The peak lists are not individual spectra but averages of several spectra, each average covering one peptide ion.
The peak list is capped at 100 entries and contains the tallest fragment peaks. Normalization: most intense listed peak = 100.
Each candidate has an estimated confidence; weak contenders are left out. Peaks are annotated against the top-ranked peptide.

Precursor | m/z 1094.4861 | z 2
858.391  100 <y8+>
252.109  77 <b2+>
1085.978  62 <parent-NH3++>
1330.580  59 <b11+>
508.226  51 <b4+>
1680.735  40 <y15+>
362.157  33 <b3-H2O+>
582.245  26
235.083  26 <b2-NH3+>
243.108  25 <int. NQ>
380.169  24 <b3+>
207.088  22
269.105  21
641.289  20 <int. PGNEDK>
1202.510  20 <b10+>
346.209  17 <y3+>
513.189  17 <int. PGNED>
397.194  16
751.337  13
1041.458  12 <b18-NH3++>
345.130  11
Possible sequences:
  HNQQPTETEHQPGNEDKQA (90%)
Modified residues: none
Elemental formula: C88H134N30O36
Share of listed intensity explained: 84%
Protein match: Hydrogenase-1 small chain (hyaA, P69739)
Location: 354-372
Residues the ladder does not order: H1-N2, P5-H10, P12-D16, K17-A19

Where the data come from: Species sampled: Escherichia coli. Fragmentation = HCD.